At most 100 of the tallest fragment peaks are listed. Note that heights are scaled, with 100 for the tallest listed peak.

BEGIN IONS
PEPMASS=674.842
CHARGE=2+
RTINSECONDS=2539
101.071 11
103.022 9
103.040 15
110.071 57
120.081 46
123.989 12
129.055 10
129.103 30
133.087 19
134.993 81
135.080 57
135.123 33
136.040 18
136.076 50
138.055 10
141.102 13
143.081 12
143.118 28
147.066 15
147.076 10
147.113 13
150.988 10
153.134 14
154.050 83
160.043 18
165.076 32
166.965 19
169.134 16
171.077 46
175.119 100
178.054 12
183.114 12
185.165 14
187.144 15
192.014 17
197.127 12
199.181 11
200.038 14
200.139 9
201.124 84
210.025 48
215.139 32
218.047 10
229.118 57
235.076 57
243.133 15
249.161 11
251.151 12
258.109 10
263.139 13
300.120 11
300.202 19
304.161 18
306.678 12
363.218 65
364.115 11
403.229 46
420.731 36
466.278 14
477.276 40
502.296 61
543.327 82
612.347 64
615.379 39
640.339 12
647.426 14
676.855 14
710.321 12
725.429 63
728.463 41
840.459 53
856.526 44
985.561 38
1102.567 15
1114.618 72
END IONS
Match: SM(+15.99)EEQLLVVER (confidence 0.99)
Mods: oxidation on M2
Chemical formula: C56H97N15O21S
Intensity explained: 26%
Cleavages seen: 9 of 10
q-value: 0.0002
Neutral mass: 1347.669 Da
Order not shown by the fragments: S1-M2
Ions assigned:
175.119  y1 +R
304.161  y2 +E
403.229  y3 +V
502.296  y4 +V
615.379  y5 +L
728.463  y6 +L
856.526  y7 +Q
985.561  y8 +E
1114.618  y9 +E
235.076  b2 +SM(+15.99)
364.115  b3 +E
171.077  b2-CH4SO
300.120  b3-CH4SO
101.071  imm(Q)

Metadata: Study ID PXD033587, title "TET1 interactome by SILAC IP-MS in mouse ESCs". organism=Mus musculus. Sample details: material: embryonic stem cells; silac mix: Tet1 FLAG IP (light) vs empty vector IP (heavy). The peptides result from digestion with trypsin. Fragment spectra were generated by HCD and measured on LTQ Orbitrap Velos.